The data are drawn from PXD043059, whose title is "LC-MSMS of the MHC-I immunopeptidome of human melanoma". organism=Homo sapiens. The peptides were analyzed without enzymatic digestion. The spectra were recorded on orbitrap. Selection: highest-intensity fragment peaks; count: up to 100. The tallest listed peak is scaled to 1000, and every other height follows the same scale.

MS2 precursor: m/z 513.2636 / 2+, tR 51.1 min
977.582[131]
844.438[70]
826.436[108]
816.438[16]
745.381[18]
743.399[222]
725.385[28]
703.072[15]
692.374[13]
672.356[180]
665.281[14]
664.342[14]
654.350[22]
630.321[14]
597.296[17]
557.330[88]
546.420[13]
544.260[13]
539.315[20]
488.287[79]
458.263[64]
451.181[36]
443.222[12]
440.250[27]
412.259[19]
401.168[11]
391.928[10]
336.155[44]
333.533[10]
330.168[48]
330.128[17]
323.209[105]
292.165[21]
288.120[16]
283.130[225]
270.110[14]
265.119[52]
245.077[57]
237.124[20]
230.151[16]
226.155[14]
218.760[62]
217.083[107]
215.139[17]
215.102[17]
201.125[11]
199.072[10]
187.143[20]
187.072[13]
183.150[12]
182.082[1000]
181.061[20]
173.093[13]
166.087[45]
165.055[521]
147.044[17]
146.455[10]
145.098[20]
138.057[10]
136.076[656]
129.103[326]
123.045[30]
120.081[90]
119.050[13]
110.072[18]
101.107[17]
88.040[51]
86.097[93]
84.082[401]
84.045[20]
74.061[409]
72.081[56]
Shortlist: {"KTLDVDATY": 0.99}
Formula: C45H72N10O17; Calculated mass: 1024.5077 Da; Bonds covered: 6 of 8; From protein: DNA ligase 1 (LIG1, P18858); Order taken from the database: K1-T2, L3-D4
Fragment annotation:
72.08 imm. V
74.06 imm. T
84.08 imm. K-NH3
86.10 imm. L/I
88.04 imm. D
101.11 a1
136.08 imm. Y
145.10 int(AT-CO)
173.09 int(AT)
182.08 y1
187.07 int(DA)
187.14 int(TL-CO)
215.10 int(DV)
215.14 int(TL)
230.15 b2
265.12 y2-H2O
270.11 int(DAT-H2O)
283.13 y2
288.12 int(DAT)
330.13 int(DVD)
330.17 int(TLD)
336.16 y3-H2O
401.17 int(DVDA)
440.25 b4-H2O
451.18 y4-H2O
458.26 b4
557.33 b5
654.35 b6-H2O
665.28 y6-H2O
672.36 b6
725.39 b7-H2O
743.40 b7
826.44 b8-H2O
844.44 b8